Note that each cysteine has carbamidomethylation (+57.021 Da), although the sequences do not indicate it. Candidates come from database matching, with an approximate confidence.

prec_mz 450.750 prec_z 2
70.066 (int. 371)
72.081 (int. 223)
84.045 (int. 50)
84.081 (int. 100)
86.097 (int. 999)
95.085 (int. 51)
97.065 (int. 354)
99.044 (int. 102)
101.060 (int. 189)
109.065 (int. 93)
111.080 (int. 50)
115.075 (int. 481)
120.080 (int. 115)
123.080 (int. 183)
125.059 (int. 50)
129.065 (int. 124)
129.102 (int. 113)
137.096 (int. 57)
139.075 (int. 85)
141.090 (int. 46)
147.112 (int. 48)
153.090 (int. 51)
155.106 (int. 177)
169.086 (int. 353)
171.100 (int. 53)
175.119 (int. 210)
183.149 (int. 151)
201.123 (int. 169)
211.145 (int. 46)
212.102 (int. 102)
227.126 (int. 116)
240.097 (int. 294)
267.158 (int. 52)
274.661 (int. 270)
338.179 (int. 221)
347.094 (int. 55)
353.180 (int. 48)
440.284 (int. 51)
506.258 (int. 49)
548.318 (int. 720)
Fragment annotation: P immonium at 70.066; a1 at 84.045; L/I immonium at 86.097; y1 at 175.119; int LP-CO at 183.149; int LP at 211.145; a2 at 212.102; b2 at 240.097; y4(2+) at 274.661; y2 at 338.179; b3 at 353.180; y4 at 548.318
Hits: {"(-17.03)-QQLPIYR": 0.95}
Mods: cyclisation to pyroglutamate on the N-terminus; Elemental formula: C42H65N11O11; Monoisotopic mass: 899.4865 Da; Explained intensity: 49%; Bonds covered: 4 of 6; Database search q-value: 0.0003; Organism: Macaca mulatta; Neutral mass: 899.485 Da; Residues whose order the peaks leave open: Q1-Q2, P4-I5

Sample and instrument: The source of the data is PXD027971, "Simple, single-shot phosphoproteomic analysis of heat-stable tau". The study covers Macaca mulatta and Rattus norvegicus. The study develops an antibody-free, single-shot LC-MS/MS method to profile phosphorylation across the whole heat-stable tau protein, first in young versus aged rat frontal cortex and then in rhesus macaque prefrontal cortex. Macaques of different ages, young (<18 years) and aged (>18 years), including an aged animal with known low tau phosphorylation, were analysed. Each sample was run as total lysate and after TiO2 phosphopeptide enrichment, using either DTT or TCEP reduction. Recorded for this sample: material: dorsolateral prefrontal cortex; time: 7 years of age; age group: young; extract: heat-stable fraction, total lysate (unenriched). Digestion was done with trypsin. These spectra were measured on Q Exactive.